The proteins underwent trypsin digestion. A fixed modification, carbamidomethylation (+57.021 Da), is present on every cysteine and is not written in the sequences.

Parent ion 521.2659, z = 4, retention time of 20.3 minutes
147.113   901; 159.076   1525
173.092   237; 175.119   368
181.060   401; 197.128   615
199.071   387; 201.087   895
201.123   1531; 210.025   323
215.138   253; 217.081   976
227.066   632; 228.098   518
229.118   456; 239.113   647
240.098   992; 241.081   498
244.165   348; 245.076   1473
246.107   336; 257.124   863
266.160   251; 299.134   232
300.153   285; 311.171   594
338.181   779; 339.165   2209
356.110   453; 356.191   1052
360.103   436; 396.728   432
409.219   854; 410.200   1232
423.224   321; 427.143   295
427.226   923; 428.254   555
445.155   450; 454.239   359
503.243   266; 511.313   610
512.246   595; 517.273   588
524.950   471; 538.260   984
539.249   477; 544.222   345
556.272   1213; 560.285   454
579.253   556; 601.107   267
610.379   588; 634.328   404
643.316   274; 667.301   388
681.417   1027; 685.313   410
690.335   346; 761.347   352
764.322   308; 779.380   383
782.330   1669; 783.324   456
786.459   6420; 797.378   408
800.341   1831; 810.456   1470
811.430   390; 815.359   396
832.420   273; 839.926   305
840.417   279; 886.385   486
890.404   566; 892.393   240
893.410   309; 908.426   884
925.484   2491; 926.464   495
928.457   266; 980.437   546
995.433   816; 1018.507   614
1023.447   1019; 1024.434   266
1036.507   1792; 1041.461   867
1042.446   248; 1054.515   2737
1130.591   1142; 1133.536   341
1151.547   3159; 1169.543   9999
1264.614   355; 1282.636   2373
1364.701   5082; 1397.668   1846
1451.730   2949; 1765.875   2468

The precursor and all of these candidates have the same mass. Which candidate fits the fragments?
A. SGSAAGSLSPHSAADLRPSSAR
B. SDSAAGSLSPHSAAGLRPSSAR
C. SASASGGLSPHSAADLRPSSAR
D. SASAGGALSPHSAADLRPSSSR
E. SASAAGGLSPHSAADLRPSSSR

C; SASASGGLSPHSAADLRPSSAR.

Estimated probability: 0.99
Peak labels: 175.119 [y1], 517.273 [y5], 786.459 [y7], 1130.591 [y11], 634.328 [y12++], 423.224 [y12+++], 1364.701 [y13], 1451.730 [y14], 811.430 [y16++], 839.926 [y17++], 560.285 [y17+++], 1765.875 [y18], 159.076 [b2], 246.107 [b3], 228.098 [b3-H2O], 299.134 [b4-H2O], 797.378 [b10-H2O], 300.153 [ADL internal], 579.253 [PHSAAD internal]
Likely co-fragmented peptide: QQVAEEDIDEDEAVRAHK [z=4] - 147.113 [y1], 257.124 [b2], 356.191 [b3], 427.226 [b4], 511.313 [y4], 556.272 [b5], 610.379 [y5], 681.417 [y6], 685.313 [b6], 800.341 [b7], 810.456 [y7], 925.484 [y8], 1282.636 [y11], 1397.668 [y12]